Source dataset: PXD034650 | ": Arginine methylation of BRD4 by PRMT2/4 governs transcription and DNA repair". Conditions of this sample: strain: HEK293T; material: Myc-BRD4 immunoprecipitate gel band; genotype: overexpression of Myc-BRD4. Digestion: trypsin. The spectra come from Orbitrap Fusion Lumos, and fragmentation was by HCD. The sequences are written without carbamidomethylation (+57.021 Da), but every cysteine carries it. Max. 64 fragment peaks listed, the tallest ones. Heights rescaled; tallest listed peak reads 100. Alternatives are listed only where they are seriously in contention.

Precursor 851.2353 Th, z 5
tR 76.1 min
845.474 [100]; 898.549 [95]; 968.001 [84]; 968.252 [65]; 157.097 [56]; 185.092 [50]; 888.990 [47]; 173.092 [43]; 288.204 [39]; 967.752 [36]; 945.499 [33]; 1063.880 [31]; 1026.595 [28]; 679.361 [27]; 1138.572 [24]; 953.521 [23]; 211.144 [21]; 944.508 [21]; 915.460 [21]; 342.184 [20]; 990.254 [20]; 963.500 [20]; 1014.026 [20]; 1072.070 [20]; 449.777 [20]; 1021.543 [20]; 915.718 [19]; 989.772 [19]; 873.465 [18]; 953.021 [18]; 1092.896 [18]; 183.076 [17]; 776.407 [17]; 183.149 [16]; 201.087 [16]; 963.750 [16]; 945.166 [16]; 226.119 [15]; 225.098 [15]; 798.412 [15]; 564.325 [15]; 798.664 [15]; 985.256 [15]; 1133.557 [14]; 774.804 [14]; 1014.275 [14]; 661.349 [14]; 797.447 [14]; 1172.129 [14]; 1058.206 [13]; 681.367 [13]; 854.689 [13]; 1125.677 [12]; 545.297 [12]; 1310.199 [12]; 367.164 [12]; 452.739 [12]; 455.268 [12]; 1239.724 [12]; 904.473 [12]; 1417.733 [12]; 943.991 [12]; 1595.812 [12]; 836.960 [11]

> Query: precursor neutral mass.
That works out to 4251.140 Da: (m/z − 1.00728) × 5.

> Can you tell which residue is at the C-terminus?
R = arginine.

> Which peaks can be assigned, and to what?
{"y2": 288.204, "y4": 545.297, "y7": 898.549, "y7²⁺": 449.777, "y8": 1026.595, "y9": 1125.677, "y10": 1239.724, "y14²⁺": 845.474, "y15²⁺": 888.990, "y16²⁺": 953.021, "y17²⁺": 1021.543, "y17³⁺": 681.367, "y18²⁺": 1072.070, "y20²⁺": 1172.129, "y22³⁺": 873.465, "y24³⁺": 945.166, "y27³⁺": 1063.880, "y28³⁺": 1092.896, "y29³⁺": 1138.572, "b2": 201.087, "y14-NH3²⁺": 836.960, "y16-NH3²⁺": 944.508, "b2-H2O": 183.076, "b4-H2O": 367.164, "a2": 173.092, "int PS-CO": 157.097, "int PL-CO": 183.149, "int PS": 185.092, "int PL": 211.144, "int HS": 225.098, "int PQ": 226.119, "int PLM": 342.184, "int PLMI": 455.268, "int PLMIHS": 679.361, "y24³⁺ 13C": 945.499, "y16²⁺ 13C": 953.521}

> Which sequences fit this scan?
EAPSPLMIHSPQMSQFQSLTHQSPPQQNVQPKKQELR (99%)

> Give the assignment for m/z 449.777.
The ion at m/z 449.777 is y7²⁺, corresponding to the last 7 residues (PKKQELR), charge 2+.

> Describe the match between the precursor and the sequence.
Compared with the calculated m/z (851.2336), the error amounts to +2.0 ppm.

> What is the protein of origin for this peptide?
Bromodomain-containing protein 4 (BRD4, O60885), residues 1061 to 1097.